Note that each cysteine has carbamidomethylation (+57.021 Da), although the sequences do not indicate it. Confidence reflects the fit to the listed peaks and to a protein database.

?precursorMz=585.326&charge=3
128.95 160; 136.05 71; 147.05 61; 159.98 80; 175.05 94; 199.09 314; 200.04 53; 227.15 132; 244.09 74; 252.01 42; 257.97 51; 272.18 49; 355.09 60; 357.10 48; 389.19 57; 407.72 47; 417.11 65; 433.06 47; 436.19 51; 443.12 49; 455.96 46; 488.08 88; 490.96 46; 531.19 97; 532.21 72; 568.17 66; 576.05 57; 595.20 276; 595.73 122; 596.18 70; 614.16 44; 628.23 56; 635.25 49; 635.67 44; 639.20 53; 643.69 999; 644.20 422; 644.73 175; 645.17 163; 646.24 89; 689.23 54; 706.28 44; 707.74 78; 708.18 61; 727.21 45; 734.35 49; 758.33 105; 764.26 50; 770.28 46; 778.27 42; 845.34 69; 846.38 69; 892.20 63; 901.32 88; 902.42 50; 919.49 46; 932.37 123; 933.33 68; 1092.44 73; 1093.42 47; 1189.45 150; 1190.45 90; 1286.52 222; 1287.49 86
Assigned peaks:
175.05 y1
199.09 a2
227.15 b2
417.11 y3
531.19 y4
595.20 y10^2
628.23 y5-NH3
643.69 y11^2
707.74 y12^2
758.33 y6
764.26 y13^2
845.34 y7
932.37 y8
933.33 y8 isotope
1092.44 y9
1093.42 y9 isotope
1189.45 y10
1190.45 y10 isotope
1286.52 y11
1287.49 y11 isotope
Shortlist: {"LLIKPPCSSINNLER": 0.99}
Modifications: only the fixed ones
Molecular formula: C76H132N22O23S
Explained intensity: 49%
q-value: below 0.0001
Protein: DUF6603 domain-containing protein (Tery_1092, Q116W6)
Organism: Trichodesmium erythraeum
Neutral mass: 1752.956 Da
Order taken from the database: I10-N11, L13-E14

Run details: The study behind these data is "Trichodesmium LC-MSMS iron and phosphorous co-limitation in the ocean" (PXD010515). In terms of species, the sample is from Trichodesmium erythraeum IMS101. Experimental condition: strain: IMS101. Cleaved with trypsin. Analysis was carried out on Orbitrap Fusion. The fragment scans are low resolution (about ±0.5 m/z).